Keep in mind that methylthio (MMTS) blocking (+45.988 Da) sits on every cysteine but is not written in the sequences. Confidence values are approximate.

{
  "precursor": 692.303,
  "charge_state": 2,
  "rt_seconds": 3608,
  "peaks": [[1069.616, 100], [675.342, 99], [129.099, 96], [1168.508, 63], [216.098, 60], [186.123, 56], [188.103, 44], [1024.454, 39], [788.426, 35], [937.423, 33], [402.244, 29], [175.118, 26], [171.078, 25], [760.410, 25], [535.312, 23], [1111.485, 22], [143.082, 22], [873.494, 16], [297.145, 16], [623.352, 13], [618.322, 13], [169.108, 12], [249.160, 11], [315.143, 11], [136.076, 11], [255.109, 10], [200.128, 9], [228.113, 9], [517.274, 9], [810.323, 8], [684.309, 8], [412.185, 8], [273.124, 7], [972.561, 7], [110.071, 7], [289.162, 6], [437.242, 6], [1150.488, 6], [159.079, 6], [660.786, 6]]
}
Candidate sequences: {"NTGSSCIGTDLNR": "99%"}
Modifications: only the fixed ones; Molecular formula: C52H90N18O22S2; Bond coverage: 11 of 12; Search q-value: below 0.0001; Stretches of unproven order: N1-T2
Peak annotations: 675.342 [y6] | 1168.508 [y11] | 216.098 [b2] | 188.103 [a2] | 1024.454 [y9] | 788.426 [y7] | 937.423 [y8] | 402.244 [y3] | 175.118 [y1] | 1111.485 [y10] | 618.322 [y5] | 255.109 [b3-H2O] | 517.274 [y4] | 289.162 [y2] | 1150.488 [y11-H2O]

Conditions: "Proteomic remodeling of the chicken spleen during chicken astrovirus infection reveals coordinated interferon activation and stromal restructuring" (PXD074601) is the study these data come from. The analysed material came from Gallus gallus. Sample conditions: strain: specific-pathogen-free White Leghorn; material: spleen; time: 4 days post-infection. Proteins were subjected to digestion with trypsin. MS used: Q Exactive.